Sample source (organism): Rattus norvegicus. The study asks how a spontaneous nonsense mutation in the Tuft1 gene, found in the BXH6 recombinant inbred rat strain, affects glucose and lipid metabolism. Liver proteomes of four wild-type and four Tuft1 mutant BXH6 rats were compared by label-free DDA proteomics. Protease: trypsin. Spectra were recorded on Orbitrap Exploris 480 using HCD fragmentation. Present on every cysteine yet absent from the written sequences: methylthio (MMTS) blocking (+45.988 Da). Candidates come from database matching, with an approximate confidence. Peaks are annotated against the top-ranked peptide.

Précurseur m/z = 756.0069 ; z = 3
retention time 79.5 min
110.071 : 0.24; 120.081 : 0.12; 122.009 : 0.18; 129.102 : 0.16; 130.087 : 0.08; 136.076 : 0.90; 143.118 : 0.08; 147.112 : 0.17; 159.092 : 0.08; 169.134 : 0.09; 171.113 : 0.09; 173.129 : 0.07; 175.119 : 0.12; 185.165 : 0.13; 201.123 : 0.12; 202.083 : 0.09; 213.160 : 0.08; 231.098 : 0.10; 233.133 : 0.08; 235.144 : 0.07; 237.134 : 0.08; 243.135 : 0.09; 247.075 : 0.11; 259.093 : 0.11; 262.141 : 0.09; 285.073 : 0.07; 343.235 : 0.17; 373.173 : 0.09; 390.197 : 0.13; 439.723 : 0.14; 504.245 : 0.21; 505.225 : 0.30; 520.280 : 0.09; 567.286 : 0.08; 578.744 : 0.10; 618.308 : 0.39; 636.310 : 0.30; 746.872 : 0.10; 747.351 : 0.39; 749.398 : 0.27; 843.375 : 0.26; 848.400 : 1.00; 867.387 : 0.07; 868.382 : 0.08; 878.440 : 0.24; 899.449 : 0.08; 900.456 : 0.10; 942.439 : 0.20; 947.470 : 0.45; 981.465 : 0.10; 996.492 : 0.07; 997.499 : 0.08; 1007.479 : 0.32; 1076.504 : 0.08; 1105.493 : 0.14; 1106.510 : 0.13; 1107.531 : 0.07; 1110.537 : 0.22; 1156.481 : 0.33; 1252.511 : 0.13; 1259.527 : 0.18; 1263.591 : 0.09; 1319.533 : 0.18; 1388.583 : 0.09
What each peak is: 110.071: imm(H), 129.102: y1-H2O, 130.087: y1-NH3, 136.076: imm(Y), 147.112: y1, 173.129: int VT-CO, 201.123: int VT, 231.098: int TE, 237.134: b2, 243.135: int LE, 259.093: int EE, 262.141: y2, 373.173: y3-NH3, 390.197: y3, 439.723: b9++, 504.245: b10++, 505.225: y4, 578.744: b11++, 618.308: y5, 636.310: b7, 747.351: y6, 749.398: b8, 848.400: y7, 878.440: b9, 947.470: y8, 1007.479: b10, 1110.537: y9, 1156.481: b11, 1259.527: y10, 1319.533: b12, 1388.583: y11
ID: VHSPSGALEECYVTEIDQDK
Confidence in the match: 99%
Formula: C95H148N24O36S2 | Precursor mass error: +2.6 ppm | Explained intensity: 68% | Bond coverage: 14 of 19 | Organism: Rattus norvegicus | Precursor neutral mass: 2264.999 Da | Order not shown by the fragments: V1-H2, S3-A7